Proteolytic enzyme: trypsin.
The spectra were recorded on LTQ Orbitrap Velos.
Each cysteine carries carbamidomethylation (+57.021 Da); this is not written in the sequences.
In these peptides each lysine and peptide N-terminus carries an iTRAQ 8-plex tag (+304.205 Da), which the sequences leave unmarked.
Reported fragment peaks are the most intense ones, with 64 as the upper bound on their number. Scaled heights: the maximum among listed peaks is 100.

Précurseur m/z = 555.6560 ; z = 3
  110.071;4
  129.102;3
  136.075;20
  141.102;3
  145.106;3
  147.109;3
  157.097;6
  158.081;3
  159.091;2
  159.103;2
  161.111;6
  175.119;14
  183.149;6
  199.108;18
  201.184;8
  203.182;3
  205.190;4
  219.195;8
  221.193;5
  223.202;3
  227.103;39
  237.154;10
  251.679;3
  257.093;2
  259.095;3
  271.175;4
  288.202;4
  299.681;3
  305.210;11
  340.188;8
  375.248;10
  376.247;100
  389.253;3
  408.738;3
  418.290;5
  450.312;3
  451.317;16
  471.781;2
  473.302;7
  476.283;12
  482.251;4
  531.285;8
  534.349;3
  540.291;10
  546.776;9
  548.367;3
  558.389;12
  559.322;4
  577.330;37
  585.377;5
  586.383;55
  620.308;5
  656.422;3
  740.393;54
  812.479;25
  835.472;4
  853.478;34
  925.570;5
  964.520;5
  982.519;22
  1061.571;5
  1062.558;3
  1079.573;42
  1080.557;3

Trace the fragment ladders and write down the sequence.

Precursor (3+) at m/z 555.6560: neutral mass 1663.946 Da.

y ions read from the C-terminal end; the starting point is water plus a proton (19.018):
y1 175.119: +156.101 = R
y2 288.202: +113.083 = L/I
y3 389.253: +101.051 = T
y4 476.283: +87.030 = S
y5 577.330: +101.047 = T
y6 740.393: +163.063 = Y
y7 853.478: +113.085 = L/I
y8 982.519: +129.041 = E
y9 1079.573: +97.054 = P
Mass difference, last y ion to MH+: 585.38 = an unassigned stretch

b ladder, starting at 1.007 for a proton, read from the N-terminus:
b1 376.247: +375.240 = A with the terminal +304.21
b2 473.302: +97.055 = P
b3 586.383: +113.081 = L/I
b5 812.479: +226.096 = a gap that fits E + P (order open)
b6 925.570: +113.091 = L/I

The peptide that matches is APLPELYTSTLR, with a calculated mass of 1663.945 Da. Note that the steps do not separate L from I.

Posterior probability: 99%
Annotated peaks: 376.247 [b1] | 586.383 [b3] | 740.393 [y6] | 1079.573 [y9] | 227.103 [internal PE] | 577.330 [y5] | 853.478 [y7] | 812.479 [b5] | 982.519 [y8] | 136.075 [immonium Y] | 199.108 [internal PE-CO] | 175.119 [y1] | 476.283 [y4] | 558.389 [a3] | 305.210 [whole tag] | 540.291 [y9(2+)] | 531.285 [y9-H2O(2+)] | 340.188 [internal LPE] | 473.302 [b2] | 1061.571 [y9-H2O] | 925.570 [b6] | 271.175 [y2-NH3] | 835.472 [y7-H2O] | 559.322 [y5-H2O] | 288.202 [y2] | 389.253 [y3]